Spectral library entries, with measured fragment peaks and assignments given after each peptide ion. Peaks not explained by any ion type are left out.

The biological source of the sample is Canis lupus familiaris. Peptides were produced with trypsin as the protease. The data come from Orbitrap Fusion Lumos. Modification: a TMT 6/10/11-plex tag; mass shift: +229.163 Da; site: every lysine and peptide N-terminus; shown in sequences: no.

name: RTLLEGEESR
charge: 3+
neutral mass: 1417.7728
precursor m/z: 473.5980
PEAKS
    102.055, 29 = imm E
    112.087, 12 = imm R-NH3
    158.092, 37 = y1-NH3
    175.119, 45 = y1
    187.071, 7 = int EG
    193.639, 14 = b1 2+
    215.140, 6 = int TL
    230.169, 76 = cleaved tag
    244.140, 14 = y2-H2O
    244.163, 8 = b2 2+
    262.151, 100 = y2
    357.248, 13 = b4 2+
    373.183, 10 = y3-H2O
    391.194, 28 = y3
    421.769, 35 = b5 2+
    450.280, 11 = b6 2+
    470.293, 78 = b2-NH3
    520.238, 11 = y4
    577.259, 93 = y5
    579.323, 58 = b8 2+
    583.378, 85 = b3-NH3
    600.404, 20 = b3
    688.289, 25 = y6-H2O
    696.462, 37 = b4-NH3
    706.302, 72 = y6
    819.392, 20 = y7
    932.469, 8 = y8
    1000.602, 58 = a7
    1011.576, 7 = b7-NH3
    1028.596, 63 = b7
    1033.520, 8 = y9
Posterior probability: 99%

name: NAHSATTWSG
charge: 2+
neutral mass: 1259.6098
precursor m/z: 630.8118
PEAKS
    110.071, 6 = imm H
    159.091, 67 = imm W
    163.071, 6 = y2
    230.170, 13 = cleaved tag
    260.139, 13 = int TW-CO
    274.119, 10 = int WS
    288.134, 12 = int TW
    344.213, 19 = b1
    346.688, 64 = b5-H2O 2+
    349.150, 5 = y3
    355.693, 34 = b5 2+
    387.256, 9 = a2
    397.212, 100 = b6-H2O 2+
    406.217, 25 = b6 2+
    415.251, 49 = b2
    447.736, 26 = b7-H2O 2+
    456.742, 10 = b7 2+
    524.316, 21 = a3
    552.311, 59 = b3
    584.293, 5 = b9-H2O 2+
    611.349, 9 = a4
    621.332, 7 = b4-H2O
    639.342, 46 = b4
    682.386, 9 = a5
    692.369, 7 = b5-H2O
    710.380, 29 = b5
    783.433, 6 = a6
    793.417, 12 = b6-H2O
    811.426, 20 = b6
    894.465, 22 = b7-H2O
    912.474, 9 = b7
Posterior probability: 99%